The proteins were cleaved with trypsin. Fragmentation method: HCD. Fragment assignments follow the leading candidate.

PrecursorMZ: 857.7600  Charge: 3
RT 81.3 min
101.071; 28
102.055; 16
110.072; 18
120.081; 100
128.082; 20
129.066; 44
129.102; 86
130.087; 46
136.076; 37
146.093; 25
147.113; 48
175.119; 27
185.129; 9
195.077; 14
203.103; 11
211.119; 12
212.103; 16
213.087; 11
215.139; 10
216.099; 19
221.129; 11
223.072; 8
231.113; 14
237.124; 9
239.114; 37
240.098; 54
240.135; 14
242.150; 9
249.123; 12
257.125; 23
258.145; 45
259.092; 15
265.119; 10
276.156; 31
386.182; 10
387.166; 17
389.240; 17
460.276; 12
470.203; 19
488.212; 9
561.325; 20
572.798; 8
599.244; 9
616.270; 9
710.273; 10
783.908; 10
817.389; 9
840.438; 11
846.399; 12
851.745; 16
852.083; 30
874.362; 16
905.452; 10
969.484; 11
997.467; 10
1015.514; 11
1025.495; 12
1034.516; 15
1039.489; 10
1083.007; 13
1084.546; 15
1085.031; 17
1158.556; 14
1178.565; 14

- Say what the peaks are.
  120.081 imm. F | 129.102 y_1-H2O | 240.098 b_2-NH3 | 147.113 y_1 | 130.087 y_1-NH3 | 258.145 y_2-H2O | 136.076 imm. Y | 239.114 b_2-H2O | 276.156 y_2 | 852.083 precursor-NH3 3+ | 101.071 a_1 | 257.125 b_2 | 561.325 y_5 | 216.099 int(SQ) | 387.166 b_3-NH3 | 389.240 y_3 | 874.362 b_7-H2O | 102.055 imm. E | 1084.546 y_18 2+ | 259.092 int(EE) | 231.113 int(FT-H2O) | 1083.007 b_18-H2O 2+ | 1025.495 y_17-NH3 2+ | 460.276 y_4 | 249.123 int(FT) | 221.129 int(FT-CO) | 783.908 y_13 2+ | 215.139 int(IT) | 997.467 b_16-NH3 2+ | 386.182 b_3-H2O | 488.212 b_4-NH3 | 185.129 int(AI) | 242.150 int(QI) | 616.270 b_5-H2O

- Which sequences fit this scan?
  1) QQFTEEEIYKDRDSQITAIEK, probability 0.99

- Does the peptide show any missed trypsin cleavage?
  n = 2; after K10 and R12.